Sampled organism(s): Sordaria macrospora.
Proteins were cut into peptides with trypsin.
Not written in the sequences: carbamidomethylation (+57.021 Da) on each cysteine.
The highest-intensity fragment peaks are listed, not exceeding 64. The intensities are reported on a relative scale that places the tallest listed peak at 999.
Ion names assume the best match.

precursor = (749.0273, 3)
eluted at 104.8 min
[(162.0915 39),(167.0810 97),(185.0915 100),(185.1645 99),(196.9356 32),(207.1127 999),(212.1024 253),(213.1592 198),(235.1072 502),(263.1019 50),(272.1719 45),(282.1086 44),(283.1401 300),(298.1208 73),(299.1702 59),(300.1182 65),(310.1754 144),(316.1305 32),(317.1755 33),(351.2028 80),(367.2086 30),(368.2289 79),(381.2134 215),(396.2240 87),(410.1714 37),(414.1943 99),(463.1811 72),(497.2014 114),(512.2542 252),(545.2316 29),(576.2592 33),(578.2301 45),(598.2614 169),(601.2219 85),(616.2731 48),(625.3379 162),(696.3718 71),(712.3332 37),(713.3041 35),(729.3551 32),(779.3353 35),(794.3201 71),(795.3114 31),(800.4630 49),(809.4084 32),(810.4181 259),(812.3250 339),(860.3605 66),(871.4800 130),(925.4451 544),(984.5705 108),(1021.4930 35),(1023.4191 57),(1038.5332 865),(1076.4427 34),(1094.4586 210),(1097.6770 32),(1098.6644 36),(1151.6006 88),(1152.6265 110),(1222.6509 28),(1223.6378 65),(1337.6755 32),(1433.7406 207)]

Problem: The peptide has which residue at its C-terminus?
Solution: It is lysine (K).

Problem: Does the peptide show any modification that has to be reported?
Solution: The answer is no.

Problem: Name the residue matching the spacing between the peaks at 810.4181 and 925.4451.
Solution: A difference of 115.0270 is observed; it matches aspartate (D), residue mass 115.0269.

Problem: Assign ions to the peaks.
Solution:
| m/z | ion |
|---|---|
| 167.0810 | internal PS-H2O |
| 185.0915 | internal PS |
| 207.1127 | a2 |
| 212.1024 | internal PN |
| 235.1072 | b2 |
| 263.1019 | internal FD |
| 282.1086 | internal DPS-H2O |
| 283.1401 | internal PNA |
| 298.1208 | internal PSM-H2O |
| 299.1702 | internal NAI |
| 300.1182 | internal DPS |
| 310.1754 | y2 |
| 316.1305 | internal PSM |
| 381.2134 | y3 |
| 396.2240 | internal PNAI |
| 410.1714 | internal FFD |
| 414.1943 | internal LDNA |
| 497.2014 | b4 |
| 512.2542 | y4 |
| 598.2614 | internal PSMPNA |
| 625.3379 | y5 |
| 696.3718 | y6 |
| 794.3201 | b7-H2O |
| 810.4181 | y7 |
| 812.3250 | b7 |
| 925.4451 | y8 |
| 1021.4930 | y9-NH3 |
| 1023.4191 | b9 |
| 1038.5332 | y9 |
| 1076.4427 | b10-H2O |
| 1094.4586 | b10 |
| 1151.6006 | y10 |
| 1222.6509 | y11 |
| 1433.7406 | y13 |

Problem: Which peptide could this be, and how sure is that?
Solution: SFFDPSMPNAILDNALMAYK
Estimated probability: 99%
Alternatives: none in contention

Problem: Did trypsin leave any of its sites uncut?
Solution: No site was missed.

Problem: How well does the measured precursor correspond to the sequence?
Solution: The mass error is +0.2 ppm, as the calculated m/z is 749.0271.

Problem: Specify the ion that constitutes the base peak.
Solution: It is a2 at m/z 207.1127: the first 2 residues (SF), charge 1+, minus CO.